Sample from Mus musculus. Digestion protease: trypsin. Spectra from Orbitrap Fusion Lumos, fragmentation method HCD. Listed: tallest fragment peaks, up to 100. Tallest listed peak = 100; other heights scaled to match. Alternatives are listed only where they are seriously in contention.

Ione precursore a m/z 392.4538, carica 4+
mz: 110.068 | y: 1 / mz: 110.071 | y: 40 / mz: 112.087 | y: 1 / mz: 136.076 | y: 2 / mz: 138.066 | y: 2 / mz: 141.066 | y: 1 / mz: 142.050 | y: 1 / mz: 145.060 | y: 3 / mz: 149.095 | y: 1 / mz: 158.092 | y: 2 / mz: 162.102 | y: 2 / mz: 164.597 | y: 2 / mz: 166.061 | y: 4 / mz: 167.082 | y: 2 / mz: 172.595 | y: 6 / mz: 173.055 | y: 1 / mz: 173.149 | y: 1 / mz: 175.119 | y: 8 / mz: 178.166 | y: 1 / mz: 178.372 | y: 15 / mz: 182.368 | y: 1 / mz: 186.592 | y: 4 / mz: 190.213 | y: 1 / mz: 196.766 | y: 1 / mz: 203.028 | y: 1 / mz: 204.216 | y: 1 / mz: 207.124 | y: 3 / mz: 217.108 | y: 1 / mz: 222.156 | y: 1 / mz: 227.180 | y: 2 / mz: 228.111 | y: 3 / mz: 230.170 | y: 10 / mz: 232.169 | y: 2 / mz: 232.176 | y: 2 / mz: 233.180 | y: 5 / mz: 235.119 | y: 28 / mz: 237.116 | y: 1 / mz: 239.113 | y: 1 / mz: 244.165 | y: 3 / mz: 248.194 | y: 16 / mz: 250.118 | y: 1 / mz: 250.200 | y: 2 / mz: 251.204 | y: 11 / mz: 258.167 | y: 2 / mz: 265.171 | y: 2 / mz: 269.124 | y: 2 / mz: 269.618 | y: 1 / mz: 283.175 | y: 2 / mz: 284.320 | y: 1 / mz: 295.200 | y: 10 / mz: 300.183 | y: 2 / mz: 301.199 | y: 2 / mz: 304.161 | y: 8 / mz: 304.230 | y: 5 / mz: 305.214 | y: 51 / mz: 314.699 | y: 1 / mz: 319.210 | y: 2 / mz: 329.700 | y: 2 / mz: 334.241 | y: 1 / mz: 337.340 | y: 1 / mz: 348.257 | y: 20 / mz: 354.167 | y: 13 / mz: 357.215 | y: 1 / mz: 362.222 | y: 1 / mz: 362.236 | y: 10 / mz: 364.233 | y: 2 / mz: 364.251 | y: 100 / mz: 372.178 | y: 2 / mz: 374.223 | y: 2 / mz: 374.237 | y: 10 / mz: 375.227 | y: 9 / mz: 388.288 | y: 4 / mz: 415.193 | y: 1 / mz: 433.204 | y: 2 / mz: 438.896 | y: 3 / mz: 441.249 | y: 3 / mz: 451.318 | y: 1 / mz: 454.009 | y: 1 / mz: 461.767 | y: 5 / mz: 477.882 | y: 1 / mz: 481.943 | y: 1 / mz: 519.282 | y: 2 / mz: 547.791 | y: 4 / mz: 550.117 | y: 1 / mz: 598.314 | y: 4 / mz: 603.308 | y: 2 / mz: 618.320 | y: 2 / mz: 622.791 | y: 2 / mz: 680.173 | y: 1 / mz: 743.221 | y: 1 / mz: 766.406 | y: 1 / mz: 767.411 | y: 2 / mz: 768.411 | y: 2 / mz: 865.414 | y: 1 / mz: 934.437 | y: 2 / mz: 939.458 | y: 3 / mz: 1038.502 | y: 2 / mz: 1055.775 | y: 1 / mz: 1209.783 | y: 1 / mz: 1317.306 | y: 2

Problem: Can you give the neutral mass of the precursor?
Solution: Neutral mass = 4 × (m/z − 1.00728) = 1565.786 Da.

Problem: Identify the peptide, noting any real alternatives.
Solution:
1. HPHTGDGK[TMTpro]EER - almost certain

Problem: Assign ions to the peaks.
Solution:
110.071 imm H
112.087 imm R-NH3
158.092 y1-NH3+
175.119 y1+
186.592 b3++
207.124 a2+
217.108 y3++
228.111 b4-H2O++
235.119 b2+
237.116 b4++
304.161 y2+
305.214 cleaved tag
354.167 b3-H2O+
372.178 b3+
415.193 y3-H2O+
433.204 y3+
461.767 y5++
519.282 y6++
547.791 y7++
598.314 y8++

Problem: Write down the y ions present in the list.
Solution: y1, y2, y3, y5, y6, y7 and y8.

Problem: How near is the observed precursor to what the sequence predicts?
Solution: Referenced to the computed m/z of 392.4541, the error is -0.6 ppm.